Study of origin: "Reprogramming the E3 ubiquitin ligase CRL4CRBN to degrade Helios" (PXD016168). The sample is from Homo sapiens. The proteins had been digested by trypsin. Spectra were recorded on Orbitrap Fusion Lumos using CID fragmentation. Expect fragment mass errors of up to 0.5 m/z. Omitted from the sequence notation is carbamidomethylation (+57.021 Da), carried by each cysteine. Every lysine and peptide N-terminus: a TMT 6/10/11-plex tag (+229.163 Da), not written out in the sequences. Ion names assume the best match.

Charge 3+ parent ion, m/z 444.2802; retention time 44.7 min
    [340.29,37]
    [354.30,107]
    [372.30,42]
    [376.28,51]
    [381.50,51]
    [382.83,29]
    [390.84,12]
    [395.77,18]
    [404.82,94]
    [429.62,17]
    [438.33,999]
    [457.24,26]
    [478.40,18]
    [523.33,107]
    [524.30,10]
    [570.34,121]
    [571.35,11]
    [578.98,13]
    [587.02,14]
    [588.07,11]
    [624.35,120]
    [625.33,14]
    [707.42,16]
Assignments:
y1 +K	376.28
y2 +F	523.33
y3 +T	624.35
y4++ +H	381.50
b2 +QV	457.24
b3 +L	570.34
b4 +H	707.42
b4++	354.30
b5++ +T	404.82
y4-H2O++	372.30
y2 13C	524.30
b3 13C	571.35
y3 13C	625.33
Proposed peptide: QVLHTFK
ID confidence: 0.99
Chemical formula: C57[13C]8H105N13[15N]2O14 | Theoretical neutral mass: 1329.8175 Da | Backbone bonds with an ion: 5 of 6 | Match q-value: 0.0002 | Protein match: Fibronectin type III and SPRY domain-containing protein 1 (FSD1, Q9BTV5)